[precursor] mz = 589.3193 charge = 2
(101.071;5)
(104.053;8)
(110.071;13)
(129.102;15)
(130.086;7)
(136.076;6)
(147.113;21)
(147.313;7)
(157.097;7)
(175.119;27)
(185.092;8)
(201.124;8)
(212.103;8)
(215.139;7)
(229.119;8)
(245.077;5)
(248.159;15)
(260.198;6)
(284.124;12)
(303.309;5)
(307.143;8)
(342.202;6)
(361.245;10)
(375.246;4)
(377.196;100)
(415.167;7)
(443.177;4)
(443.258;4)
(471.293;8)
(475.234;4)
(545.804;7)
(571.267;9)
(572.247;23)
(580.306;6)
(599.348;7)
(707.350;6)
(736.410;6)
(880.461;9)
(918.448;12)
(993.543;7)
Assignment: SPLGSHGAPNLK
Est. probability: 0.99
Alternatives: none
Formula: C51H84N16O16; Error: -0.9 ppm; Matched intensity: 33%; Backbone bonds with an ion: 8 of 11; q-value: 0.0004; Neutral mass: 1176.624 Da
Annotated peaks:
(101.071;5) none
(104.053;8) none
(110.071;13) Imm-H
(129.102;15) y(1)-H2O
(130.086;7) y(1)-NH3
(136.076;6) none
(147.113;21) y(1)
(147.313;7) none
(157.097;7) a(2)
(175.119;27) none
(185.092;8) b(2)
(201.124;8) none
(212.103;8) none
(215.139;7) none
(229.119;8) none
(245.077;5) none
(248.159;15) none
(260.198;6) y(2)
(284.124;12) none
(303.309;5) none
(307.143;8) none
(342.202;6) none
(361.245;10) none
(375.246;4) none
(377.196;100) none
(415.167;7) none
(443.177;4) none
(443.258;4) none
(471.293;8) y(4)
(475.234;4) none
(545.804;7) y(11) 2+
(571.267;9) none
(572.247;23) none
(580.306;6) p-H2O 2+
(599.348;7) y(6)
(707.350;6) b(8)
(736.410;6) y(7)
(880.461;9) y(9)
(918.448;12) b(10)
(993.543;7) y(10)

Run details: The peptides come from proteins digested with trypsin. Acquired with HCD fragmentation.